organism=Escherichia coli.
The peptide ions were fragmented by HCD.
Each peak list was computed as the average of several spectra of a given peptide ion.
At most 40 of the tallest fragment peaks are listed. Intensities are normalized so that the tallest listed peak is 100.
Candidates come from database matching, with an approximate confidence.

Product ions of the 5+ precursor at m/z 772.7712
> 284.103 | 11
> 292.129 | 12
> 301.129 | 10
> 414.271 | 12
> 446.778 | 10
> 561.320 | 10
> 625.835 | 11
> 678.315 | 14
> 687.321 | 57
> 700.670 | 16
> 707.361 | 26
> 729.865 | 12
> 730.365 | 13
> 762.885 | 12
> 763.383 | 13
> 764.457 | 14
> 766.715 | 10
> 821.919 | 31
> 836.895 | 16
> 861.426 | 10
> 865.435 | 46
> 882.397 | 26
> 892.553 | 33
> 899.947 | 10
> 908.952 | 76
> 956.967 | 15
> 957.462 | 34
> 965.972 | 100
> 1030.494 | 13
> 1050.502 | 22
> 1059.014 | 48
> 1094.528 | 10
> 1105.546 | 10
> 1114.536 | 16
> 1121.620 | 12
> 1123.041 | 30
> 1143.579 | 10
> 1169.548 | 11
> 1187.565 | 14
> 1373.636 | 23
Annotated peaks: y(4)+ at 414.271, y(7)+ +GHR at 764.457, y(8)+ +K at 892.553, y(8)++ at 446.778, y(11)+ +GGN[Deamidated] at 1121.620, y(12)++ +E at 625.835, y(13)++ +Y at 707.361, y(15)++ +TQ at 821.919, y(16)++ +S at 865.435, y(17)++ +S at 908.952, y(18)++ +N at 965.972, y(19)++ +W at 1059.014, y(20)++ +A at 1094.528, y(21)++ +G at 1123.041, y(22)++ +E at 1187.565, b(3)+ +FGS at 292.129, b(11)+ at 1030.494, b(12)+ +I at 1143.579, b(14)+ +DD at 1373.636, b(14)++ at 687.321, b(17)++ +IEG at 836.895, y(14)-NH3++ at 762.885, y(17)-H2O++ at 899.947, y(18)-H2O++ at 956.967, y(18)-NH3++ at 957.462, y(19)-NH3++ at 1050.502, y(21)-NH3++ at 1114.536, b(14)-H2O++ at 678.315, int WN at 301.129, y(14)-NH3++ M+1 at 763.383
Match: FGSSISGSHVAIDDIEGAWNSSTQYEGGN[Deamidated]KGHRPAVK, 99%
Modifications: deamidation on N29 | Molecular formula: C166H251N49O58 | From protein: Glutamine synthetase (glnA, P0A9C5) | Position in protein: 141-177 | Residues the ladder does not order: F1-S3, S4-A11, T23-Q24, G27-N29, G31-R33, P34-K37